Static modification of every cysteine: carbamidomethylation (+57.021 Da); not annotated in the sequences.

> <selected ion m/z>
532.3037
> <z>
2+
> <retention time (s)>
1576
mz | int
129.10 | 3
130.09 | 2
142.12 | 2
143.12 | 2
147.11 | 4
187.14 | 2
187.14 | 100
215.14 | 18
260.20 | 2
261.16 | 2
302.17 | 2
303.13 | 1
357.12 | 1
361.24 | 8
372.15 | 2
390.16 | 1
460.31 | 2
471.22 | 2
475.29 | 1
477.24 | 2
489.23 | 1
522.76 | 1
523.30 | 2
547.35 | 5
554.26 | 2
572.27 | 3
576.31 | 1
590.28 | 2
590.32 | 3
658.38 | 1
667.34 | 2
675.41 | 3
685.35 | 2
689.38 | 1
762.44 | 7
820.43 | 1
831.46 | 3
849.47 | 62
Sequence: TISSQSVTIK
Reliability: 99%
Mods: none; Molecular formula: C45H82N12O17; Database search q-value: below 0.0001; Source protein: RND efflux system, periplasmic fusion protein CmeA (SMUL_0829, A0AA86AM20); Position in protein: 63-72; Organism: Sulfurospirillum multivorans; Neutral mass: 1062.593 Da; Residues the ladder does not order: T1-I2
Peak annotations: 129.10 -> y1-H2O, 130.09 -> y1-NH3, 147.11 -> y1, 187.14 -> a2, 215.14 -> b2, 260.20 -> y2, 302.17 -> b3, 303.13 -> internal-SSQ, 361.24 -> y3, 390.16 -> internal-SSQS, 460.31 -> y4, 523.30 -> prec-H2O 2+, 547.35 -> y5, 658.38 -> y6-NH3, 675.41 -> y6, 685.35 -> b7-H2O, 762.44 -> y7, 831.46 -> y8-H2O, 849.47 -> y8
Likely also present: QNMVDTINK/2 at m/z 531.77, with 261.16 -> y2, 475.29 -> y4, 590.32 -> y5, 689.38 -> y6, 820.43 -> y7

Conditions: Species in the dataset: Sulfurospirillum multivorans and Sulfurospirillum cavolei NBRC 109482. The protease used was trypsin. Acquisition: HCD on Orbitrap Fusion.